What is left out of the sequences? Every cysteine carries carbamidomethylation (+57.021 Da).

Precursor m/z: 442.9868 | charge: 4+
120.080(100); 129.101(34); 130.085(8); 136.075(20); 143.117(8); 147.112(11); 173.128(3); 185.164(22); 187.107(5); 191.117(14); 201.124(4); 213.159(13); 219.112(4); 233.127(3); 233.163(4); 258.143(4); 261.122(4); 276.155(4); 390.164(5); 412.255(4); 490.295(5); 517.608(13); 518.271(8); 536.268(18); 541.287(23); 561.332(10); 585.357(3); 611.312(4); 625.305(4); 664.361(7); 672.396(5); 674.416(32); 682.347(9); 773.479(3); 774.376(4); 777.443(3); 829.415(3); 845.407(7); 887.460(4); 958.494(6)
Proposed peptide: FAVRPEEYIKPYEK [secure]
Chemical formula: C84H125N19O23 | Monoisotopic mass: 1767.9196 Da | Precursor mass error: -0.8 ppm | Intensity explained: 62% | Cleavages seen: 8 of 13 | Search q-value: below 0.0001 | Species: Caenorhabditis elegans
Assigned peaks: F immonium (120.080), y1-H2O (129.101), y1-NH3 (130.085), Y immonium (136.075), y1 (147.112), a2 (191.117), b2 (219.112), int(PY-CO) (233.127), y2-H2O (258.143), int(PY) (261.122), y2 (276.155), int(PYE) (390.164), y12+++ (517.608), y4 (536.268), y13+++ (541.287), y5 (664.361), y6 (777.443), b7 (829.415)

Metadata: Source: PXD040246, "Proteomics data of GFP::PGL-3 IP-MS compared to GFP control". The sample originates from Caenorhabditis elegans. Recorded for this sample: material: embryos; treatment: heat stress (26 °C); extract: GFP-Trap immunoprecipitation. Digestion was done with trypsin. Acquisition: HCD on Orbitrap Exploris 480.